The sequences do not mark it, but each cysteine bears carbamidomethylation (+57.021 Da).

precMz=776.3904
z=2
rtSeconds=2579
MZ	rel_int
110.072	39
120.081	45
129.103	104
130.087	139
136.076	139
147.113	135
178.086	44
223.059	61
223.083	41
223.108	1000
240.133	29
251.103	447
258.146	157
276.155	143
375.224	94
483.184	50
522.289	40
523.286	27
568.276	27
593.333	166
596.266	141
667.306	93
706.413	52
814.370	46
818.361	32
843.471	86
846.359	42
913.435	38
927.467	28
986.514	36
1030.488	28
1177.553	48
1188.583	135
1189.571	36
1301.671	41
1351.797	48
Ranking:
1. SYLSDE(+14.02)HIAFVEK | probable
2. SYLSD(+14.02)EHIAFVEK | outside chance
Modifications: methylation on E6
Elemental formula: C71H106N16O23
Mass error: +2.9 ppm
Intensity explained: 82%
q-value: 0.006
Protein: GTP pyrophosphokinase (relA, O54408)
Measured neutral mass: 1550.766 Da
Fragment annotation, assuming the first: Imm-H 110.072, Imm-F 120.081, y_1-H2O 129.103, y_1-NH3 130.087, Imm-Y 136.076, y_1 147.113, a_2 223.108, b_2 251.103, y_2-H2O 258.146, y_2 276.155, y_3 375.224, int(SDE(+14.02)H) 483.184, y_4 522.289, y_5 593.333, y_6 706.413, y_7 843.471, b_7 846.359, y_8 986.514, b_9 1030.488, b_10 1177.553, y_10 1188.583, y_11 1301.671

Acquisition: The sample was sourced from Bacillus subtilis subsp. subtilis str. 168. Sample details: strain: 168; material: affinity pull-down eluate; extract: SDS-PAGE gel band, in-gel trypsin digest. The protease used was trypsin. Fragmentation mode: HCD.